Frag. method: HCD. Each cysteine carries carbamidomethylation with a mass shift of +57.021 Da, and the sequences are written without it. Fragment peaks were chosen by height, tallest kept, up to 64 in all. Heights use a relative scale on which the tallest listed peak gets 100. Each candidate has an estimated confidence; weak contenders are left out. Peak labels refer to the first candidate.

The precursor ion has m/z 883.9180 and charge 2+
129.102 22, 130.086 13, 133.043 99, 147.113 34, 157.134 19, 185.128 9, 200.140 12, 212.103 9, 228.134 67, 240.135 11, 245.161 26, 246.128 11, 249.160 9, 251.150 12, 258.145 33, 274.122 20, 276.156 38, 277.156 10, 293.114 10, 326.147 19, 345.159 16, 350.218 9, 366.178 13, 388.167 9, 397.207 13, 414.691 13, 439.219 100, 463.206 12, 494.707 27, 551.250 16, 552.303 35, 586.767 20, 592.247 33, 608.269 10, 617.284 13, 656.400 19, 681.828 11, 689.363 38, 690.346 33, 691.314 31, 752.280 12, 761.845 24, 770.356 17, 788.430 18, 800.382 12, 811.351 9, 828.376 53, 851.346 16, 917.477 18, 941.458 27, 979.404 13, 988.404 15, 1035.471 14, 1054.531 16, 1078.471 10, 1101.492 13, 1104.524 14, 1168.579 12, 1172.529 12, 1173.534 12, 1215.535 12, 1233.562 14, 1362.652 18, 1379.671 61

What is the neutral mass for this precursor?
A neutral mass of 1765.821 Da follows from (m/z − 1.00728) × 2.

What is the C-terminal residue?
Lysine, symbol K.

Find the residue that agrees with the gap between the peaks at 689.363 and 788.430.
The residue matching the gap of 99.067 is valine (V), residue mass 99.068.

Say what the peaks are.
y1-18 129.102 | y1-17 130.086 | immonium C(cam) 133.043 | y1 147.113 | a2 200.140 | internal PN 212.103 | b2 228.134 | internal IC-28 246.128 | internal IY-28 249.160 | internal HI 251.150 | y2-18 258.145 | internal IC 274.122 | y2 276.156 | internal IY 277.156 | internal YE 293.114 | internal PNN 326.147 | internal VHI 350.218 | internal HEV 366.178 | b3 388.167 | y3 439.219 | internal PNNH 463.206 | y4 552.303 | internal PNNHE 592.247 | b10(2+) 608.269 | y11-17(2+) 681.828 | y5 689.363 | y11(2+) 690.346 | internal PNNHEV 691.314 | y12-17(2+) 761.845 | y12(2+) 770.356 | y6 788.430 | y7 917.477 | b8 979.404 | y8 1054.531 | b9 1078.471 | y9 1168.579 | b10 1215.535 | y11-17 1362.652 | y11 1379.671

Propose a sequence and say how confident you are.
[Carbamyl]-AICPNNHEVHIYEK
Confidence: 0.99
Not ruled out: none in contention

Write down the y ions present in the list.
y1, y2, y3, y4, y5, y6, y7, y8, y9, y11 and y12.

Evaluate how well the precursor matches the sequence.
The theoretical m/z is 883.9176, which gives an error of +0.5 ppm.

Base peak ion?
Ion: y3. m/z: 439.219. Corresponds to the last 3 residues (YEK), charge 1+.